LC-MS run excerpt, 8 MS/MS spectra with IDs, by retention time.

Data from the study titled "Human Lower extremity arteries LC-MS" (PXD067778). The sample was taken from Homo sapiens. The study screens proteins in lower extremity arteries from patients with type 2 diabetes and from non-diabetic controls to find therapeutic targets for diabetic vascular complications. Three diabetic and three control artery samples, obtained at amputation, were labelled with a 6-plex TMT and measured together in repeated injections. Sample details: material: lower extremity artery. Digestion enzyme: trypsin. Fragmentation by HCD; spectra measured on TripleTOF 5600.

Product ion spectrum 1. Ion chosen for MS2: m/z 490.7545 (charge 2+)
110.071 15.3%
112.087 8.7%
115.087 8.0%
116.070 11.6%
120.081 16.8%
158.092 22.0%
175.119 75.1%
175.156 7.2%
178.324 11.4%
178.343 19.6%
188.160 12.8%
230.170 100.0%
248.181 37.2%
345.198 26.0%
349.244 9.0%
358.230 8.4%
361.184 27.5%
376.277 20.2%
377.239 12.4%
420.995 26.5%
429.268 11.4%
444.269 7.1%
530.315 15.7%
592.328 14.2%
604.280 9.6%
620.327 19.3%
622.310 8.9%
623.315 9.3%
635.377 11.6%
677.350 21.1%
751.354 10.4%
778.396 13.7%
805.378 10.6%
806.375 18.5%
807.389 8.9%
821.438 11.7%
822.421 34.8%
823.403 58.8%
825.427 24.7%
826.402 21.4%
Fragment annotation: [(175.119, "y(1)"), (361.184, "y(3)"), (358.230, "b(2)"), (620.327, "b(4)"), (677.350, "b(5)"), (158.092, "y(1)-NH3"), (592.328, "a(4)"), (112.087, "Imm-R-NH3"), (120.081, "Imm-F"), (230.170, "intact tag")]
Candidate: [+229.1629]-GADFGER, probable

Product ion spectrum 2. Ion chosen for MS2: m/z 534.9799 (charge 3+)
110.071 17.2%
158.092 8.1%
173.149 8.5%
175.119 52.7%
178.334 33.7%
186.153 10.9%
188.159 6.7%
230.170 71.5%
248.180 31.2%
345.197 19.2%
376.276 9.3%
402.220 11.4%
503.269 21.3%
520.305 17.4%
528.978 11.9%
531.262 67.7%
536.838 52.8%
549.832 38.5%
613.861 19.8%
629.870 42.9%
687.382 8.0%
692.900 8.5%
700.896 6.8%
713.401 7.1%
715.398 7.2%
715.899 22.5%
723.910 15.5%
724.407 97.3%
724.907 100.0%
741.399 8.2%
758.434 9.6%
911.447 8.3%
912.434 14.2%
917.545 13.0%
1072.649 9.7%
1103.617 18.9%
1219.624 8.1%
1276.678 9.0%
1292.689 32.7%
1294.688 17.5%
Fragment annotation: [(175.119, "y(1)"), (536.838, "y(7)++"), (629.870, "y(9)++"), (345.197, "b(1)"), (402.220, "b(2)"), (531.262, "b(3)"), (741.399, "b(5)"), (549.832, "b(6)++"), (613.861, "b(7)++"), (158.092, "y(1)-NH3"), (503.269, "a(3)"), (713.401, "a(5)"), (528.978, "prec-H2O+++"), (230.170, "intact tag")]
Candidate: [+229.1629]-DGEPLK[+229.1629]QTTR, confident

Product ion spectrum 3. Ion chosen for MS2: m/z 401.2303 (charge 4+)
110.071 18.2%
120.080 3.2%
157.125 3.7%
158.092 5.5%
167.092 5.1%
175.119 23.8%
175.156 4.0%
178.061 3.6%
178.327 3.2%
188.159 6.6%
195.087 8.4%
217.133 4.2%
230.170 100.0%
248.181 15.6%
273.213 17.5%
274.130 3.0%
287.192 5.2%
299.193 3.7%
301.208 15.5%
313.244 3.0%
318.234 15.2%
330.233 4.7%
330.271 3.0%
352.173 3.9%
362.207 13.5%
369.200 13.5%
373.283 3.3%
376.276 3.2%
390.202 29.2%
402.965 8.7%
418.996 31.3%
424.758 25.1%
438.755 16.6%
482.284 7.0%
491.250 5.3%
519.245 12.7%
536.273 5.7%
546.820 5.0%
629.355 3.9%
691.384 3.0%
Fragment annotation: [(175.119, "y(1)"), (369.200, "y(3)"), (482.284, "y(4)"), (629.355, "y(5)"), (390.202, "b(1)"), (519.245, "b(2)"), (438.755, "b(3)++"), (158.092, "y(1)-NH3"), (352.173, "y(3)-NH3"), (362.207, "a(1)"), (491.250, "a(2)"), (110.071, "Imm-H"), (120.080, "Imm-F"), (230.170, "intact tag")]
Candidate: [+229.1629]-C[+57.0215]EK[+229.1629]PFLGHR, confident

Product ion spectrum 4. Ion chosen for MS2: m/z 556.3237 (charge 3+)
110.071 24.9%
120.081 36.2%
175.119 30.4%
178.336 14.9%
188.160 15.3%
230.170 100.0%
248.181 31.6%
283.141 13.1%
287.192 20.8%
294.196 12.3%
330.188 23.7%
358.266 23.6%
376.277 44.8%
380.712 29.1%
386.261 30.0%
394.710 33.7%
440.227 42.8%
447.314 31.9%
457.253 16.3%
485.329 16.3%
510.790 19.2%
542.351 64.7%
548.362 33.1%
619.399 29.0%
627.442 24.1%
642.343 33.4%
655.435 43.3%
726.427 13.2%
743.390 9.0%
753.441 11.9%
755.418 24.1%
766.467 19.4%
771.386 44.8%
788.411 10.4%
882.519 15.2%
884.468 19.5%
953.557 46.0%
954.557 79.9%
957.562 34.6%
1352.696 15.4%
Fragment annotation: [(376.277, "y(1)"), (447.314, "y(2)"), (548.362, "y(3)"), (619.399, "y(4)"), (766.467, "y(5)"), (330.188, "b(4)++"), (788.411, "b(5)"), (394.710, "b(5)++"), (358.266, "y(1)-H2O"), (642.343, "b(4)-NH3"), (771.386, "b(5)-NH3"), (884.468, "b(6)-NH3"), (120.081, "Imm-F"), (230.170, "intact tag")]
Candidate: [+229.1629]-ASRDEIFATAK[+229.1629], confident
Apparently also in the isolation window: [+229.1629]-GVVGLPGQR, 2+, precursor 556.34. Ions: y(1) 175.119, b(2) 386.261, y(4) 457.253, b(3) 485.329, b(4) 542.351, b(5) 655.435, y(7) 726.427

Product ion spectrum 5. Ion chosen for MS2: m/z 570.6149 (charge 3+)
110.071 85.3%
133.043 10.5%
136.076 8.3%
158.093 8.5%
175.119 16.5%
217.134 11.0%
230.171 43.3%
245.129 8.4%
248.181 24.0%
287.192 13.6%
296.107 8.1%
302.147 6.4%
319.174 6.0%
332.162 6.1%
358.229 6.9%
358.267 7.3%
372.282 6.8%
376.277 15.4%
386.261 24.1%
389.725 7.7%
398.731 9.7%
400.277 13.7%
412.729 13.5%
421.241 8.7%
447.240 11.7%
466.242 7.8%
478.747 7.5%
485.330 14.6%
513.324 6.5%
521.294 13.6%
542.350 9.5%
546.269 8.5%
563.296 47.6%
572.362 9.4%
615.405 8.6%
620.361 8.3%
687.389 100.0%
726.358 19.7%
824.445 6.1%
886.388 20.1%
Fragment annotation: [(175.119, "y(1)"), (319.174, "y(3)"), (466.242, "y(4)"), (563.296, "y(5)"), (726.358, "y(6)"), (886.388, "y(7)"), (287.192, "b(1)"), (386.261, "b(2)"), (485.330, "b(3)"), (572.362, "b(4)"), (687.389, "b(5)"), (824.445, "b(6)"), (412.729, "b(6)++"), (158.093, "y(1)-NH3"), (302.147, "y(3)-NH3"), (546.269, "y(5)-NH3"), (358.267, "a(2)"), (217.134, "PF-CO internal"), (245.129, "PF internal"), (332.162, "PFS internal"), (110.071, "Imm-H"), (133.043, "Imm-C(cam)"), (136.076, "Imm-Y"), (230.171, "intact tag")]
Candidate: [+229.1629]-GVVSDHC[+57.0215]YPFSGR, confident

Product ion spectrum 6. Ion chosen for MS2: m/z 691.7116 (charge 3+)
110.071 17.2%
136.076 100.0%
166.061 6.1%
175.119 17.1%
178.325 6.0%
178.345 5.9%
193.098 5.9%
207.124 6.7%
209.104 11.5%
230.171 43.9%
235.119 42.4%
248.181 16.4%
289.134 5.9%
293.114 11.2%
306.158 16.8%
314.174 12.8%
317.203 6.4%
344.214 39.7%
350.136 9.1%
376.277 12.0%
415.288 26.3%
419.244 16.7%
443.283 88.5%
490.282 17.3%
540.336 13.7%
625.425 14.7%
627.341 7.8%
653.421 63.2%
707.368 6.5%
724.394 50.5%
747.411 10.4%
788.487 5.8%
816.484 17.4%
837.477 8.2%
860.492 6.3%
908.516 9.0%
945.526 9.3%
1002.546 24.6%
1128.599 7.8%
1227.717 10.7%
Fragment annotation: [(376.277, "y(1)"), (724.394, "b(4)"), (837.477, "b(5)"), (419.244, "b(5)++"), (110.071, "Imm-H"), (230.171, "intact tag")]
Candidate: [+229.1629]-LDHEIRMREGAC[+57.0215]K[+229.1629], probable

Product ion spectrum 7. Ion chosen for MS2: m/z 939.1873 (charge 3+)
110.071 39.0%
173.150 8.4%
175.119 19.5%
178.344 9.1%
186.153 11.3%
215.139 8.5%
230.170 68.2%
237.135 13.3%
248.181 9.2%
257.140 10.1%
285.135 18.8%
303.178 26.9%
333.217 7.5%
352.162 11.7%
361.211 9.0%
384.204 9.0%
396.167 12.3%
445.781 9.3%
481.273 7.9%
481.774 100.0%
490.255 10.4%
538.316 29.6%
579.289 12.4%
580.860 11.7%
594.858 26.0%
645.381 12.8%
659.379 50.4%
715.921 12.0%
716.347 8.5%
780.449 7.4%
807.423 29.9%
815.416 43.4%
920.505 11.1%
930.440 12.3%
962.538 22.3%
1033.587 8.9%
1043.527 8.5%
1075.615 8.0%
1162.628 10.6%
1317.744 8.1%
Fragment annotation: [(175.119, "y(1)"), (303.178, "y(2)"), (579.289, "y(4)"), (716.347, "y(5)"), (815.416, "y(6)"), (930.440, "y(7)"), (1043.527, "y(8)"), (361.211, "b(1)"), (490.255, "b(2)"), (962.538, "b(4)"), (481.774, "b(4)++"), (1075.615, "b(5)"), (538.316, "b(5)++"), (594.858, "b(6)++"), (1317.744, "b(7)"), (659.379, "b(7)++"), (715.921, "b(8)++"), (333.217, "a(1)"), (215.139, "TL internal"), (237.135, "VH internal"), (257.140, "HF-CO internal"), (285.135, "HF internal"), (352.162, "DVH internal"), (384.204, "VHF internal"), (110.071, "Imm-H"), (230.170, "intact tag")]
Candidate: [+229.1629]-MEK[+229.1629]DLLELQTLIDVHFEQR, confident

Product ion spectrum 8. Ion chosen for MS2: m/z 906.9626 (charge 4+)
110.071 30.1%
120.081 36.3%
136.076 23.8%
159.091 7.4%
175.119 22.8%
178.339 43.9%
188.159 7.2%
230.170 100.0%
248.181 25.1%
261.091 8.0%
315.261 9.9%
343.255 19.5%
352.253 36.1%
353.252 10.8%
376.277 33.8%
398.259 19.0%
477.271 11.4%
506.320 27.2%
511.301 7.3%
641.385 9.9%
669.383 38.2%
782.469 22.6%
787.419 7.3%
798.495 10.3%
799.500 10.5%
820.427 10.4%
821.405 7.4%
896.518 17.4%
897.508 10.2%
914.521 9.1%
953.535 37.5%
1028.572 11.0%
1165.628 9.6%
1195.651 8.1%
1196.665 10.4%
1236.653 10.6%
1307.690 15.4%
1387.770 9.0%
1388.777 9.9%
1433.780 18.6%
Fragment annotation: [(175.119, "y(1)"), (914.521, "y(8)"), (1028.572, "y(9)"), (1165.628, "y(10)"), (1236.653, "y(11)"), (1307.690, "y(12)"), (343.255, "b(1)"), (506.320, "b(2)"), (669.383, "b(3)"), (782.469, "b(4)"), (896.518, "b(5)"), (953.535, "b(6)"), (1195.651, "b(8)"), (897.508, "y(8)-NH3"), (315.261, "a(1)"), (641.385, "a(3)"), (261.091, "ME internal"), (110.071, "Imm-H"), (136.076, "Imm-Y"), (230.170, "intact tag"), (1196.665, "b(8) M+1")]
Candidate: [+229.1629]-LYYLNGIEC[+57.0215]AASAMEMSAIAAHNAALLAYHR, probable